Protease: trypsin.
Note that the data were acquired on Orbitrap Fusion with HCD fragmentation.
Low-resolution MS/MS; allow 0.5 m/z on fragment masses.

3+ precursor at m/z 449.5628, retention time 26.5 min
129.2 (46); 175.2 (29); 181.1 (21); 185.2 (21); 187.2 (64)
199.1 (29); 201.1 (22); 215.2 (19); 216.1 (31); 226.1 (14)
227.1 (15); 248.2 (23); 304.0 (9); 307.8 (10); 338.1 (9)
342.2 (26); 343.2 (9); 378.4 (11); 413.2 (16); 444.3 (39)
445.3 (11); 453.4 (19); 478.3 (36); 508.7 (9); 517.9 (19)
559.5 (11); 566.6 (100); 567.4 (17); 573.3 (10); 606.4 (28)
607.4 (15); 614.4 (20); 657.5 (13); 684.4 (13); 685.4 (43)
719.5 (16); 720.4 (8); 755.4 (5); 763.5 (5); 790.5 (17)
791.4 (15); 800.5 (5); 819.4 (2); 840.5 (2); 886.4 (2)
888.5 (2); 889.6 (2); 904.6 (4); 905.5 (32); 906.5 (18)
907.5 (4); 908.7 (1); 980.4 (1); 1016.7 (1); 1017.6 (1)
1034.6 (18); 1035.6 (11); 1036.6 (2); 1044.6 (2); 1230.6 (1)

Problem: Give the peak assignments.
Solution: {"y1": 175.2, "b2-NH3": 199.1, "b2": 216.1, "y8^2": 453.4, "y4": 478.3, "y9^2": 517.9, "y10^2": 566.6, "y5": 606.4, "y6": 719.5, "y6 isotope": 720.4, "y7": 790.5, "y8": 905.5, "y8 isotope": 906.5, "y9": 1034.6, "y9 isotope": 1035.6}

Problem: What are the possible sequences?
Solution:
  SQPEDALKTMAR: 99%

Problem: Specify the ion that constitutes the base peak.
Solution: Ion y10^2 is the peak at m/z 566.6: the last 10 residues (PEDALKTMAR), charge 2+.